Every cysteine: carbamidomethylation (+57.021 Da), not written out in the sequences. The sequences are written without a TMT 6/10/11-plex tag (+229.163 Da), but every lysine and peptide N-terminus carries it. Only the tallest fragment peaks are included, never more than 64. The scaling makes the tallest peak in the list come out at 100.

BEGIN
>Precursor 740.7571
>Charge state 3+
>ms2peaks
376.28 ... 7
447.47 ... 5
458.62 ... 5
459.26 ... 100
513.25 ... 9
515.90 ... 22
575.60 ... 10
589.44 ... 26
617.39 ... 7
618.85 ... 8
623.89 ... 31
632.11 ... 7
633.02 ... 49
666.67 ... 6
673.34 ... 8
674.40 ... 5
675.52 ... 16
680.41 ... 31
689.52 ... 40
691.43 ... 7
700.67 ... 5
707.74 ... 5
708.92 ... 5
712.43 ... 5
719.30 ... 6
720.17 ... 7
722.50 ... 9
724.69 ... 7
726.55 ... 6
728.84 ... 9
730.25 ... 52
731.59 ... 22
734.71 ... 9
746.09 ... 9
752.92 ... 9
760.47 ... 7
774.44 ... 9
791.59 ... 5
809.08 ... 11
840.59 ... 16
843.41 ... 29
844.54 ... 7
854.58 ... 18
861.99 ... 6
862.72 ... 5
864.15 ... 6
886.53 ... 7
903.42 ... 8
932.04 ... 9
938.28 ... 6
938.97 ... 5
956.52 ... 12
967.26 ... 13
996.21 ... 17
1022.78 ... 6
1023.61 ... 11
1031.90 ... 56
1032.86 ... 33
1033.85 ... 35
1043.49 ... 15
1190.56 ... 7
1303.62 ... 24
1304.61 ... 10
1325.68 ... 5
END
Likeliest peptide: GASKDLFSILGCPAGLR (0.99)
Mods: only the fixed ones
Elemental formula: C93[13C]8H168N24[15N]2O27S
Calculated mass: 2219.2502 Da
Intensity explained: 58%
Source protein: Ferulic acid decarboxylase 1 (FDC1, Q03034)
Order taken from the database: G1-A2, S3-D5, P13-A14, G15-L16
Ions assigned:
459.26: b5++
513.25: y5
515.90: b6++
589.44: b7++
623.89: b8-H2O++
633.02: b8++
673.34: y6
680.41: b9-H2O++
689.52: b9++
730.25: y7
734.71: parent-H2O+++
746.09: b10++
774.44: b11++ or a4
843.41: y8
844.54: y8 M+1
854.58: b12++
932.04: y15++
938.97: b14++
956.52: y9
967.26: b15++ or y16++
1023.61: b16++
1043.49: y10
1190.56: y11
1303.62: y12
1304.61: y12 M+1

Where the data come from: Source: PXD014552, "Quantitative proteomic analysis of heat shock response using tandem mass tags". Sampled organism(s): Saccharomyces cerevisiae. Sample conditions: run type: fraction series; method: TMT 2-plex, multinotch SPS-MS3, Orbitrap Fusion; fraction: super-fraction 8. The fragment scans are low resolution (about ±0.5 m/z).